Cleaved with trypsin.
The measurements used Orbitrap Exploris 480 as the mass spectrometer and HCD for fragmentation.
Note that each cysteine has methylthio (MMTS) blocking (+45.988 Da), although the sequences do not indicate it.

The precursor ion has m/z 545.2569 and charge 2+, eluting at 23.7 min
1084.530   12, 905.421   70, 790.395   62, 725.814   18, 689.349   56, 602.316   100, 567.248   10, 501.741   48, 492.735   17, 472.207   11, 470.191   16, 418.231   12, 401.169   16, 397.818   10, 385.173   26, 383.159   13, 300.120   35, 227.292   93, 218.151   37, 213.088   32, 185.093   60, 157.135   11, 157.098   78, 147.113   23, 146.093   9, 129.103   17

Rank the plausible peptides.
SPDTSPSAEAK
ID confidence: confident, 99%
Lower-ranked matches: nothing close

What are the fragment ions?
602.316,y6
157.098,a2
905.421,y9
790.395,y8
185.093,b2
689.349,y7
501.741,y10++
218.151,y2
300.120,b3
213.088,int PD
385.173,int PSAE
147.113,y1
129.103,y1-H2O
492.735,y10-H2O++
401.169,b4
470.191,b5-H2O
383.159,b4-H2O
418.231,y4
567.248,b6-H2O

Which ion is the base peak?
m/z 602.316 is y6: the last 6 residues (PSAEAK), charge 1+.

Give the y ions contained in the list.
y1, y2, y4, y6, y7, y8, y9 and y10.